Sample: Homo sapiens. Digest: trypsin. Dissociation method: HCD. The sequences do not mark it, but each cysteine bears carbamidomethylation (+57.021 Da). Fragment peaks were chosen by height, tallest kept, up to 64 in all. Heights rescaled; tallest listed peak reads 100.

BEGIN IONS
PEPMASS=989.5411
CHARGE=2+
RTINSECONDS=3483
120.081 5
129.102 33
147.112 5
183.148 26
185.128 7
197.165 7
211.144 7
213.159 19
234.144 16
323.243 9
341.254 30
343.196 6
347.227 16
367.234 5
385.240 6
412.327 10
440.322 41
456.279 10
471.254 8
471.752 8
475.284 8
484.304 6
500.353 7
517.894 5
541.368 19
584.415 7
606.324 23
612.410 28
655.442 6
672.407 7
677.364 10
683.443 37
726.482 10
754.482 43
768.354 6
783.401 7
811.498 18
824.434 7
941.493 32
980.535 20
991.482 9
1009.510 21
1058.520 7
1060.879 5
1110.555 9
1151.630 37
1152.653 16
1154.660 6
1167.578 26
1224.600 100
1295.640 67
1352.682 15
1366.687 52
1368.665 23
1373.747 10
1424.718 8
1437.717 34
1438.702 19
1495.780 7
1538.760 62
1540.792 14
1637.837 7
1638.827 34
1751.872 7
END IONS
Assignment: KVLVTAAAGGTGQFAMQLSK
Chance of being right: 99%
PTMs: none
Calculated monoisotopic mass: 1977.0717 Da
Share of listed intensity explained: 70%
Bonds covered: 16 of 19
Protein: Prostaglandin reductase 3 (PTGR3, Q8N4Q0)
Position in protein: 175-194
Measured neutral mass: 1977.068 Da
Annotation: 147.112 (y1); 234.144 (y2); 347.227 (y3); 475.284 (y4); 606.324 (y5); 677.364 (y6); 824.434 (y7); 1009.510 (y9); 1110.555 (y10); 1167.578 (y11); 1224.600 (y12); 1295.640 (y13); 1366.687 (y14); 1437.717 (y15); 1538.760 (y16); 1637.837 (y17); 341.254 (b3); 440.322 (b4); 541.368 (b5); 612.410 (b6); 683.443 (b7); 754.482 (b8); 811.498 (b9); 1154.660 (b13); 129.102 (y1-H2O); 211.144 (b2-NH3); 323.243 (b3-H2O); 412.327 (a4); 584.415 (a6); 726.482 (a8); 980.535 (precursor-H2O++); 213.159 (int VL); 343.196 (int VTAA); 385.240 (int LVTA); 120.081 (Imm-F)